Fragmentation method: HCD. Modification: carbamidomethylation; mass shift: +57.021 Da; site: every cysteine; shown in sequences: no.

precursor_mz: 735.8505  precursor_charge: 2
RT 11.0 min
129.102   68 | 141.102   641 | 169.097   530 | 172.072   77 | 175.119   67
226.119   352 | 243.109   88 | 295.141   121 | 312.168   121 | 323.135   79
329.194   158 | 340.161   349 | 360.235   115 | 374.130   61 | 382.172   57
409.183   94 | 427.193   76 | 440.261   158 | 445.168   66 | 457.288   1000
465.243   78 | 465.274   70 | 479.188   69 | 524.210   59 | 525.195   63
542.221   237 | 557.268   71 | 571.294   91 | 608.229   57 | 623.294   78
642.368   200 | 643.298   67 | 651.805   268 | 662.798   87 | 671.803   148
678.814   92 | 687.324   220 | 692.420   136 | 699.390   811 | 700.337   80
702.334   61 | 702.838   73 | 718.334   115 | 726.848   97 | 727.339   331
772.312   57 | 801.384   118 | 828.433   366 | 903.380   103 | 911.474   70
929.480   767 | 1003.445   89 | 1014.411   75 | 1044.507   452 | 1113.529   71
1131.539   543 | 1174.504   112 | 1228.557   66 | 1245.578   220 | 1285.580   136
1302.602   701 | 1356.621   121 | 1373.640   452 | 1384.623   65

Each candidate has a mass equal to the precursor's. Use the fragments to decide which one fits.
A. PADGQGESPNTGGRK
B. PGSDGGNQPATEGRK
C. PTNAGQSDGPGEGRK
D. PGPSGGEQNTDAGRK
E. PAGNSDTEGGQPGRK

Answer: E (PAGNSDTEGGQPGRK). Looking at matched b and y ions, we get 7 for A, 4 for B, 4 for C, 4 for D and 23 for E.

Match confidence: 99%
Identified fragments:
* 360.24 = y3
* 457.29 = y4
* 642.37 = y6
* 699.39 = y7
* 828.43 = y8
* 929.48 = y9
* 465.24 = y9++
* 1044.51 = y10
* 1131.54 = y11
* 1245.58 = y12
* 623.29 = y12++
* 1302.60 = y13
* 651.81 = y13++
* 1373.64 = y14
* 687.32 = y14++
* 169.10 = b2
* 226.12 = b3
* 340.16 = b4
* 427.19 = b5
* 542.22 = b6
* 772.31 = b8
* 1014.41 = b11
* 662.80 = b14++
* 129.10 = y1-H2O
* 440.26 = y4-NH3
* 911.47 = y9-H2O
* 1113.53 = y11-H2O
* 557.27 = y11-H2O++
* 1228.56 = y12-NH3
* 1285.58 = y13-NH3
* 643.30 = y13-NH3++
* 1356.62 = y14-NH3
* 678.81 = y14-NH3++
* 323.14 = b4-NH3
* 409.18 = b5-H2O
* 524.21 = b6-H2O
* 525.20 = b6-NH3
* 141.10 = a2
* 312.17 = a4
* 726.85 = precursor-H2O++
* 727.34 = precursor-NH3++
* 172.07 = internal-GN
* 243.11 = internal-AGN
* 374.13 = internal-GNSD